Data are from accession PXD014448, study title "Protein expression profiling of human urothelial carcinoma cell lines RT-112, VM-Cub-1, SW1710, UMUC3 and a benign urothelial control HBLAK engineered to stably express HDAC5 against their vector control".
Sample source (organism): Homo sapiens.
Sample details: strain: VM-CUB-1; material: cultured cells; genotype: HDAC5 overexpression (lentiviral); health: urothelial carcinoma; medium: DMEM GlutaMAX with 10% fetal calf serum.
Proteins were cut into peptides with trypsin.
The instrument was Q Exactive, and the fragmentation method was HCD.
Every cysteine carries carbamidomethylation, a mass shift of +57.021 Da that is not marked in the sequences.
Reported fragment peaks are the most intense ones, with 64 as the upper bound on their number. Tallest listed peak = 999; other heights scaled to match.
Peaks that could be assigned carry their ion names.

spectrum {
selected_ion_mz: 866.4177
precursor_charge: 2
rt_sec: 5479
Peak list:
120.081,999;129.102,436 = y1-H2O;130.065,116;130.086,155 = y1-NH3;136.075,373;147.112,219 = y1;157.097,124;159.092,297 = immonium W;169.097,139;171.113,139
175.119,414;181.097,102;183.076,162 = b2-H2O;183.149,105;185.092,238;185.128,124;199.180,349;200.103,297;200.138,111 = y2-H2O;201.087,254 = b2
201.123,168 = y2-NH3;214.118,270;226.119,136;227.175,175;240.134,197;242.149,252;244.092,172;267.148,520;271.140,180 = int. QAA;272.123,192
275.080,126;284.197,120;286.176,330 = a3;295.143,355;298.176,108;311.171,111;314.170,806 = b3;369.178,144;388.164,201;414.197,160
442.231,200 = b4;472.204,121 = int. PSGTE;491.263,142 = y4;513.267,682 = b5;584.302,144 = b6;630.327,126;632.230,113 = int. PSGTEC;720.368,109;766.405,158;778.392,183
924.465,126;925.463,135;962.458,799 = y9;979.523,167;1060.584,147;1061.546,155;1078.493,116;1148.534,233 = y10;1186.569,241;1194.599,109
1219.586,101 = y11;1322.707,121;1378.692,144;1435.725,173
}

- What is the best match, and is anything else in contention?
  (ac)-SAIQAAWPSGTECIAK (90%)